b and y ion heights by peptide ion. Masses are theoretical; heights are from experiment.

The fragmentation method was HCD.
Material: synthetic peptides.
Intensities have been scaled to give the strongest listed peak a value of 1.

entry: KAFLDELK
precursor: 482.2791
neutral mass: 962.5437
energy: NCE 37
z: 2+
147.113=1.000 y1;
200.139=0.158 b2;
260.197=0.951 y2;
347.208=0.106 b3;
389.239=0.319 y3;
460.292=0.119 b4;
504.266=0.515 y4;
575.319=0.192 b5;
617.350=0.393 y5;
704.361=0.147 b6;
764.419=0.589 y6;
817.445=0.043 b7;
835.456=0.681 y7

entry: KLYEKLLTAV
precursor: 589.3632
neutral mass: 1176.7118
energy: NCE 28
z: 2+
118.086=0.192 y1;
189.123=0.477 y2;
242.186=0.346 b2;
290.171=0.275 y3;
387.242=0.052 y7^2+;
388.239=0.047 b6^2+;
403.255=0.058 y4;
405.250=0.188 b3;
444.781=0.070 b7^2+;
495.305=0.262 b8^2+;
530.824=0.540 b9^2+;
534.292=0.363 b4;
644.434=0.178 y6;
662.387=0.170 b5;
773.477=0.233 y7;
775.471=0.241 b6;
888.555=0.480 b7;
936.540=1.000 y8;
989.603=0.273 b8;
1049.624=0.455 y9;
1060.640=0.119 b9

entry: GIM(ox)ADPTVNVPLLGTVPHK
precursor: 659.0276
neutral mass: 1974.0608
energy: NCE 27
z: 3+
147.113=0.030 y1;
171.113=0.139 b2;
284.172=0.016 y2;
318.148=0.293 b3;
376.227=0.028 y7^2+;
381.224=0.295 y3;
389.185=0.069 b4;
480.293=0.032 y4;
481.295=0.613 y9^2+;
504.212=0.213 b5;
530.829=0.042 y10^2+;
581.341=0.067 y5;
587.851=0.009 y11^2+;
601.265=0.009 b6;
637.385=0.025 y12^2+;
638.362=0.353 y6;
687.909=0.009 y13^2+;
702.313=0.079 b7;
736.435=0.493 y14^2+;
751.446=0.208 y7;
793.949=0.073 y15^2+;
801.381=0.112 b8;
829.467=0.084 y16^2+;
864.530=0.116 y8;
902.985=0.085 y17^2+;
915.424=0.208 b9;
961.583=1.000 y9;
1014.492=0.105 b10;
1060.651=0.044 y10;
1174.694=0.106 y11;
1224.629=0.018 b12;
1273.763=0.021 y12;
1471.863=0.012 y14

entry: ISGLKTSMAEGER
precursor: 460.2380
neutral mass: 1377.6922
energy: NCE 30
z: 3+
175.119=0.138 y1;
201.123=0.156 b2;
258.145=0.052 b3;
304.162=0.010 y2;
361.183=0.286 y3;
371.229=0.006 b4;
490.226=0.265 y4;
504.743=0.340 y9^2+;
561.263=0.391 y5;
589.795=0.177 y11^2+;
633.311=1.000 y12^2+;
687.404=0.058 b7;
692.303=0.122 y6;
779.335=0.422 y7;
818.444=0.035 b8;
880.383=0.800 y8;
889.481=0.017 b9;
1008.478=0.155 y9

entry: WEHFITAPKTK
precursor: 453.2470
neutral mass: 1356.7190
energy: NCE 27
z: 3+
147.113=0.050 y1;
237.158=0.366 y4^2+;
248.160=0.149 y2;
272.676=0.064 y5^2+;
300.632=0.025 b4^2+;
316.129=0.058 b2;
323.200=0.044 y6^2+;
357.174=0.016 b5^2+;
376.255=0.077 y3;
379.742=0.014 y7^2+;
407.698=0.040 b6^2+;
443.216=0.020 b7^2+;
453.188=0.134 b3;
473.308=1.000 y4;
521.806=0.296 y9^2+;
544.345=0.228 y5;
586.327=0.165 y10^2+;
600.257=0.168 b4;
606.314=0.035 b10^2+;
645.393=0.387 y6;
713.341=0.063 b5;
758.477=0.093 y7;
814.388=0.045 b6;
885.425=0.026 b7;
905.545=0.064 y8

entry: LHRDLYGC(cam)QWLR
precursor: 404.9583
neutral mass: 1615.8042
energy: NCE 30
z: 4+
175.119=0.697 y1;
251.150=0.156 b2;
261.643=0.131 b4^2+;
288.203=1.000 y2;
318.185=0.111 b5^2+;
399.716=0.181 b6^2+;
407.251=0.043 b3;
428.227=0.233 b7^2+;
474.282=0.629 y3;
508.243=0.125 b8^2+;
522.278=0.234 b4;
635.362=0.257 b5;
798.426=0.129 b6;
855.447=0.238 b7